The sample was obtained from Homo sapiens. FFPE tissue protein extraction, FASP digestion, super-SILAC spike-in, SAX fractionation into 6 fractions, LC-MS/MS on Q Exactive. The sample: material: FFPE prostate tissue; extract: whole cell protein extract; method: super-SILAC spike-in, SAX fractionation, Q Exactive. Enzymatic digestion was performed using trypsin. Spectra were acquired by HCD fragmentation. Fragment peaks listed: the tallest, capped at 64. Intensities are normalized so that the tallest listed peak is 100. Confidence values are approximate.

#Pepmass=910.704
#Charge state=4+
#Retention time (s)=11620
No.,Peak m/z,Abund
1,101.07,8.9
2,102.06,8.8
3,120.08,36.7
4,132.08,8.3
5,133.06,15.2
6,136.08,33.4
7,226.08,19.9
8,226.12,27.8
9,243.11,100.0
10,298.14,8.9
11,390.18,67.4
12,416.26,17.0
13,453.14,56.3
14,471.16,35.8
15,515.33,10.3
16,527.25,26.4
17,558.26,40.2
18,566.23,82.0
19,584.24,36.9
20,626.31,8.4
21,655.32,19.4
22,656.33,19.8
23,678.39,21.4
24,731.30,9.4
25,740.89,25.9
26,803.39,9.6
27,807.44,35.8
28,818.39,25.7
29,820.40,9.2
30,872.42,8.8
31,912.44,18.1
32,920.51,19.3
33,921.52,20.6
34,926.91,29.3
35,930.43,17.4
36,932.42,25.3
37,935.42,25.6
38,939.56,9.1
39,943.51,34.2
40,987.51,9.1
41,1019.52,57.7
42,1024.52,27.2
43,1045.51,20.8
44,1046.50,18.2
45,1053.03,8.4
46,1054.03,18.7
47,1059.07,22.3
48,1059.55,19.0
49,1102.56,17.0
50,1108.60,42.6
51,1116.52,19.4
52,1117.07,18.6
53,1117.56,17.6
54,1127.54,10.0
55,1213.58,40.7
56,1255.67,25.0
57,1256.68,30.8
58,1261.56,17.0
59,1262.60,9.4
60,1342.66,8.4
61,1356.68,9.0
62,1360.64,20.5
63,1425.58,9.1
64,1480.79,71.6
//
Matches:
#1 NQFPPAYGGISEVNQPAELM[Oxidation]PQFSTIEYVIQR | 99%
Elemental formula: C164H247N41O51S
Monoisotopic mass: 3638.7715 Da
Matched intensity: 53%
Marked peaks: y3 416.26 | y4 515.33 | y5 678.39 | y6 807.44 | y7 920.51 | y9 1108.60 | y10 1255.67 | y12 1480.79 | y12²⁺ 740.89 | y17²⁺ 1019.52 | b2 243.11 | b3 390.18 | b6 655.32 | b7 818.39 | b9 932.42 | b10 1045.51 | b12 1261.56 | b13 1360.64 | b2-NH3 226.08 | b13-H2O 1342.66 | internal QP 226.12 | internal PAE 298.14 | internal PAELM[Oxidation] 558.26 | imm. Q 101.07 | imm. E 102.06 | imm. F 120.08 | imm. Y 136.08 | y10 isotope 1256.68